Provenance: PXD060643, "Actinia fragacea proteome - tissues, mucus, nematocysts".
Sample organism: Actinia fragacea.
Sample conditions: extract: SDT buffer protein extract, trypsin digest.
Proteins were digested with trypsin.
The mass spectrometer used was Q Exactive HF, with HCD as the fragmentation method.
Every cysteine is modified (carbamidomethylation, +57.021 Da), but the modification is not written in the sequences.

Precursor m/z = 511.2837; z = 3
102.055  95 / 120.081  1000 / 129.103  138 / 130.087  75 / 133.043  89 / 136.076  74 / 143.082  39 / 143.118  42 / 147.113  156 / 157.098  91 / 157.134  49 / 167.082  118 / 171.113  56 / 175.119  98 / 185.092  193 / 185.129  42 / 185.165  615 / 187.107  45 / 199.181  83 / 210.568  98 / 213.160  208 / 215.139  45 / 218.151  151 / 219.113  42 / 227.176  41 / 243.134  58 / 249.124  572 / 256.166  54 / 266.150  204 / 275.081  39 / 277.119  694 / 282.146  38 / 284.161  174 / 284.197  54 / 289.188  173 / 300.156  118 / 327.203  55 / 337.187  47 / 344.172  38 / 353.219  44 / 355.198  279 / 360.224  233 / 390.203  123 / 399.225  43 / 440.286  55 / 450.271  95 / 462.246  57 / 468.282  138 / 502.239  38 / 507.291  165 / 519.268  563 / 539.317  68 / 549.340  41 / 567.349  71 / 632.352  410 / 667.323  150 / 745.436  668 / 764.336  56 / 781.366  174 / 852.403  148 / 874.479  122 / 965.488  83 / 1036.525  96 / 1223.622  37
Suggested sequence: VLPSVALANCFAAAK - very high, 99%
Calculated monoisotopic mass: 1530.8228 Da
Precursor error: +4.2 ppm
Intensity explained: 48%
Bond coverage: 11 of 14
Measured neutral mass: 1530.829 Da
Residues the ladder does not order: V1-L2, P3-V5
Labelled peaks: y1 +K = 147.113, y2 +A = 218.151, y3 +A = 289.188, y4 +A = 360.224, y5 +F = 507.291, y6 +C = 667.323, y7 +N = 781.366, y8 +A = 852.403, y9 +L = 965.488, y10 +A = 1036.525, b2 +VL = 213.160, b6 = 567.349, y1-18 = 129.103, y1-17 = 130.087, y7-17 = 764.336, b6-18 = 549.340, a2 = 185.165, internal-ALA = 256.166, internal-PSV-18 = 266.150, internal-PSV = 284.161, internal-VAL = 284.197, internal-PSVA = 355.198, internal-PSVAL = 468.282, internal-PSVALA = 539.317, imm(F) = 120.081, imm(C(cam)) = 133.043